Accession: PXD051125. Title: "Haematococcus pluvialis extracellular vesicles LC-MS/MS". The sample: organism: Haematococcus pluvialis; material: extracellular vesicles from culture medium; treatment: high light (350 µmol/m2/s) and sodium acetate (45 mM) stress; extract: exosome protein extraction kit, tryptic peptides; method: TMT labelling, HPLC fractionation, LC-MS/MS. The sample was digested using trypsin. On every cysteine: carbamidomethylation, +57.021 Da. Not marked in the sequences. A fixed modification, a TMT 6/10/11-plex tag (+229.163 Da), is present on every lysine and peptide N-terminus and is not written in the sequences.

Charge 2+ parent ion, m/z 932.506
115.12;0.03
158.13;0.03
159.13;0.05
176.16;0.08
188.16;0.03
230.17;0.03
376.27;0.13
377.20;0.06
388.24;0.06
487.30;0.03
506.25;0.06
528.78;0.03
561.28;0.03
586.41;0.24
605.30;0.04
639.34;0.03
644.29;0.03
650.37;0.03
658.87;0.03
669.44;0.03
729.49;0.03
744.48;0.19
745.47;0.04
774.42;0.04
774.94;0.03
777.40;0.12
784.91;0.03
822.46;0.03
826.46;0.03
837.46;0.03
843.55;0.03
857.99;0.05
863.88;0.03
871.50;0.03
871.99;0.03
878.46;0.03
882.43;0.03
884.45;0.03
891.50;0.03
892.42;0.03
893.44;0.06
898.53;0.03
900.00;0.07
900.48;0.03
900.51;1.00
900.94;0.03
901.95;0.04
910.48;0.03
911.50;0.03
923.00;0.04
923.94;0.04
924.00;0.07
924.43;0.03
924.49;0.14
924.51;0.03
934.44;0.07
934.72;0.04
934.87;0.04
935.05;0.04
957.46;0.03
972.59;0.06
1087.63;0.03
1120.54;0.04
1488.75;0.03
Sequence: M[Oxidation]EVATDEVGTPIK (very strong)
Bond coverage: 8 of 12
Source protein: inorganic diphosphatase (HaLaN_27691, A0A6A0A8P7)
Location: 98-110
Observed mass: 1862.997 Da
Peak assignments: y1 376.27 | y3 586.41 | y5 744.48 | y6 843.55 | y7 972.59 | y8 1087.63 | b1 377.20 | b2 506.25 | b5 777.40 | b6 892.42 | b8 1120.54 | b12 1488.75 | y4-H2O 669.44 | precursor-CH4SO++ 900.51 | precursor-NH3++ 924.00